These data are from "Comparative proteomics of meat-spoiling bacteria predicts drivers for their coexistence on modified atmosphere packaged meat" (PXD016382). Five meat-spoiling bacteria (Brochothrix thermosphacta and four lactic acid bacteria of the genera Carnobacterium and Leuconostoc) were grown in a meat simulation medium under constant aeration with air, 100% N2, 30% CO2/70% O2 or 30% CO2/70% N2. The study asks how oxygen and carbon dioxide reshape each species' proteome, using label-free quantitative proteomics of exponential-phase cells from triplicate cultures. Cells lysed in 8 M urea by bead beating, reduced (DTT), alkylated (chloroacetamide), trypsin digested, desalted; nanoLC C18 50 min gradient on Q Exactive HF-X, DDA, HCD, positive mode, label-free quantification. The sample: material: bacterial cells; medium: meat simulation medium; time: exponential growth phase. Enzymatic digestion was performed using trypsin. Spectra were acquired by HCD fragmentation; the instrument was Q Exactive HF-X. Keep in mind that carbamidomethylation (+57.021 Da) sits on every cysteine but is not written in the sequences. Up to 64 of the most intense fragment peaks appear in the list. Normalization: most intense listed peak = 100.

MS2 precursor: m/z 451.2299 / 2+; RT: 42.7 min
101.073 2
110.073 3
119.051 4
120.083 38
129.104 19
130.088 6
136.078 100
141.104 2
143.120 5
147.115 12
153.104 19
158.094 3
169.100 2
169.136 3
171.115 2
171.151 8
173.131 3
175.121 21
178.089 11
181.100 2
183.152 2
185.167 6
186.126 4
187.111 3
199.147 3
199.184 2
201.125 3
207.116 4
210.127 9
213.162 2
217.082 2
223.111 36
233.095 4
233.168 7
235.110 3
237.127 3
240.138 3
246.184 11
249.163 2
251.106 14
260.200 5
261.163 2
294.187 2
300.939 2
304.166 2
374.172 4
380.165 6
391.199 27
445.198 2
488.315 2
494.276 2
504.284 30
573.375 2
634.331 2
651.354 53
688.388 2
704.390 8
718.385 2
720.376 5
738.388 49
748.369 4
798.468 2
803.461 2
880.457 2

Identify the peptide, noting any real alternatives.
YSFLSER
ID confidence: 85%
Next best: YSFISER, probability 10%
Leucine and isoleucine cannot be told apart here.

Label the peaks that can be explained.
136.08  immonium Y
651.35  y5
738.39  y6
120.08  immonium F
223.11  a2
504.28  y4
391.20  y3
175.12  y1
251.11  b2
233.17  internal FL-CO
380.17  b3-H2O
720.38  y6-H2O
207.12  internal SF-CO
374.17  y3-NH3
233.10  b2-H2O
201.13  internal LS
158.09  y1-NH3
173.13  internal LS-CO
235.11  internal SF
304.17  y2
261.16  internal FL
634.33  y5-NH3